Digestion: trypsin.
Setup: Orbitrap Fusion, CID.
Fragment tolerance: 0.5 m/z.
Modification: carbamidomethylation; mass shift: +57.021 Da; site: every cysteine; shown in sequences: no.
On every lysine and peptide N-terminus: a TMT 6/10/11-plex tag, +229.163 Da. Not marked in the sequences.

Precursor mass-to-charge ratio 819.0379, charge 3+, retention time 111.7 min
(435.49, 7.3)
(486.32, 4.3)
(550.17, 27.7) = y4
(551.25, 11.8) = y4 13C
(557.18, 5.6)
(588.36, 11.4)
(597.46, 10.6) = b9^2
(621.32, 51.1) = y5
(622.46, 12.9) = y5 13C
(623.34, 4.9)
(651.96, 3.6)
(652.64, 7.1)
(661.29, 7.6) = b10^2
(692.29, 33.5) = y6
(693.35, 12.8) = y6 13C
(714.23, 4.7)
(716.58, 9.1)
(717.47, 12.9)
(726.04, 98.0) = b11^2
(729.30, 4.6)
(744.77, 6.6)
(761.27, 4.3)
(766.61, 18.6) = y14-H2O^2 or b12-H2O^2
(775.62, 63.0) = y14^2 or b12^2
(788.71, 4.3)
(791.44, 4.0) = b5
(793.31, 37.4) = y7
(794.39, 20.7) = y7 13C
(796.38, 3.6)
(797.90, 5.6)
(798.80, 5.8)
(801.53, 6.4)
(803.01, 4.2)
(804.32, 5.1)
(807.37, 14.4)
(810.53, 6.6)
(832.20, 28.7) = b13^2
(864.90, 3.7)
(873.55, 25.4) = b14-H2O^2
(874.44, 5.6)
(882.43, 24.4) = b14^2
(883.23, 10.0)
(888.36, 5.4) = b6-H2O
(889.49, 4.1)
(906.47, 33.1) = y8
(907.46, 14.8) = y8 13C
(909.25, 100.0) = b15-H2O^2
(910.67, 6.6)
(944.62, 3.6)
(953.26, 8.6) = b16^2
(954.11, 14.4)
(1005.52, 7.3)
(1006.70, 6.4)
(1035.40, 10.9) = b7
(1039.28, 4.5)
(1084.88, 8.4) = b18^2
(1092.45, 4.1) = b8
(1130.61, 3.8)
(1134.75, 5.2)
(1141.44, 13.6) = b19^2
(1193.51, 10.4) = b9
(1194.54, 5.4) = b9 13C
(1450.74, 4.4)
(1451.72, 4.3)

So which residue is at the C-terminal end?
The residue is arginine (R).

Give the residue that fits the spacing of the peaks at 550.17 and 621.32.
The residue matching the gap of 71.15 is alanine (A), residue mass 71.04.

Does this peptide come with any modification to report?
Yes, record oxidation on M18.

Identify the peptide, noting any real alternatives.
#1 SEDDDDEGTQEVLTAADM[+15.9949]LR | 0.99

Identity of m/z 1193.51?
The ion observed at m/z 1193.51 is b9. It represents the first 9 residues (SEDDDDEGT), charge 1+.

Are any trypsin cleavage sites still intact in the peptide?
Count: 0.

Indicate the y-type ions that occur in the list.
y4, y5, y6, y7 and y8.

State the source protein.
Ubiquitinconjugating enzyme subfamily protein (PAPYR_6789, A0ABQ8UK41), residues 1058 to 1077.